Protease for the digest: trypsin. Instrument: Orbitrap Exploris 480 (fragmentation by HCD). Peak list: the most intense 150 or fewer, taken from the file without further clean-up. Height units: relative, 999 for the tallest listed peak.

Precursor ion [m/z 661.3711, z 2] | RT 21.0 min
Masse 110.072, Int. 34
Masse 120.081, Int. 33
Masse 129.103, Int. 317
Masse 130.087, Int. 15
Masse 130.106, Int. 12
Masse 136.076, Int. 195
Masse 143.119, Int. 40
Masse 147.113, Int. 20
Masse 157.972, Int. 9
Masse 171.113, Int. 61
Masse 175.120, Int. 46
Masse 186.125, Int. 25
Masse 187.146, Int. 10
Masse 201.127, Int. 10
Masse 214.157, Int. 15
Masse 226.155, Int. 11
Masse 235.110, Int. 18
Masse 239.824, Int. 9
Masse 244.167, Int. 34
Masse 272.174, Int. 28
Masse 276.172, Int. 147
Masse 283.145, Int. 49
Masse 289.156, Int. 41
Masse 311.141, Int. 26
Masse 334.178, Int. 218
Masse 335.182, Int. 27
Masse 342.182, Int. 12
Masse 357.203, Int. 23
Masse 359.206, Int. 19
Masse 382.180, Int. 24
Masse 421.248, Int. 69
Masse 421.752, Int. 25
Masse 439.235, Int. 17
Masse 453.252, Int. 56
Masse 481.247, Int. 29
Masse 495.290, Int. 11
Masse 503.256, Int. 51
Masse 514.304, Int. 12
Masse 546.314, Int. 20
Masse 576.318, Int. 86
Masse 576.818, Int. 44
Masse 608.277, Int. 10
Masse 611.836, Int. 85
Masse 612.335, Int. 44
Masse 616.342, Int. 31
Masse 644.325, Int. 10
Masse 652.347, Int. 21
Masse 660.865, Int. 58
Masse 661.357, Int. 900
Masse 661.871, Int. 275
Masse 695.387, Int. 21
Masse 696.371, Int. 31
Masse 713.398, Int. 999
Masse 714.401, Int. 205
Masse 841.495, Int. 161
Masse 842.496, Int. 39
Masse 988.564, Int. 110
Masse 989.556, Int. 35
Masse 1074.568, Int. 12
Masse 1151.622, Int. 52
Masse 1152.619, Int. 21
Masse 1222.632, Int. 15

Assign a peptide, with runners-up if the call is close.
VAYFKPIGSPSR
Match confidence: 99%

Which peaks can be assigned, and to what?
m/z 713.40: y7
m/z 334.18: b3
m/z 714.40: y7 isotope
m/z 136.08: Y immonium
m/z 841.50: y8
m/z 276.17: int(FK)
m/z 988.56: y9
m/z 576.32: y10++
m/z 611.84: y11++
m/z 421.25: y8++
m/z 171.11: b2
m/z 453.25: a4
m/z 1151.62: y10
m/z 503.26: y5
m/z 283.15: int(YF-CO)
m/z 175.12: y1
m/z 612.34: y11++ isotope
m/z 576.82: y10++ isotope
m/z 143.12: a2
m/z 842.50: y8 isotope
m/z 120.08: F immonium
m/z 696.37: y7-NH3
m/z 616.34: y6
m/z 481.25: b4
m/z 335.18: b3 isotope
m/z 311.14: int(YF)
m/z 421.75: y8++ isotope
m/z 382.18: int(AYF)
m/z 357.20: y7++
m/z 1152.62: y10 isotope
m/z 695.39: y7-H2O
m/z 359.21: y3
m/z 235.11: int(AY)
m/z 439.24: int(YFK)
m/z 342.18: y3-NH3
m/z 226.16: int(KP)